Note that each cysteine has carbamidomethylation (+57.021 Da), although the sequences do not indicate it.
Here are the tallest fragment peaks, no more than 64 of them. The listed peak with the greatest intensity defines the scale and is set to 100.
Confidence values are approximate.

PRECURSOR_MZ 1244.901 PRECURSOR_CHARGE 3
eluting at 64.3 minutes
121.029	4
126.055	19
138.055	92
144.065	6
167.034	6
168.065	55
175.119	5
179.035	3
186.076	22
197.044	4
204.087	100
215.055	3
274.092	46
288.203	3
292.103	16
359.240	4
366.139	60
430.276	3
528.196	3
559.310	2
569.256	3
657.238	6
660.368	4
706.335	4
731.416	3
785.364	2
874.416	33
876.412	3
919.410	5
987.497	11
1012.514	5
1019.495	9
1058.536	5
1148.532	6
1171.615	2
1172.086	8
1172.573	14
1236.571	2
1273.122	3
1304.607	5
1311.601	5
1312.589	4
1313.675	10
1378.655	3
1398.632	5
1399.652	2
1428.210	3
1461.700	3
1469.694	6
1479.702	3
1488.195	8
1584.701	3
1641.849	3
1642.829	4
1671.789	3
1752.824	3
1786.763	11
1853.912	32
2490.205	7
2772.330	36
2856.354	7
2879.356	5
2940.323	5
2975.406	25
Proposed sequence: VVGSADAGQYNLEITDAELSDDASYECQATEAALR (prob. 90%)
PTMs: only the fixed ones
Molecular formula: C155H242N42O63S
Intensity explained: 9%
Cleavages seen: 15 of 34
Protein match: Kin of IRRE-like protein 1 (KIRREL1, Q96J84)
Position in protein: 74-108
Species: Homo sapiens
Observed mass: 3731.681 Da
Stretches of unproven order: V1-E13, I14-L19, S20-D21, C27-Q28
Matched peaks:
1786.763 y16
1019.495 y9
1469.694 y13
1148.532 y10
1398.632 y12
1311.601 y11
1304.607 b13
175.119 y1
660.368 y6
359.240 y3
430.276 y4
1584.701 y14
288.203 y2
731.416 y7
559.310 y5

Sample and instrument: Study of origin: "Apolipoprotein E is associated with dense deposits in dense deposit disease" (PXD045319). Sample origin: Homo sapiens. Enzyme: trypsin.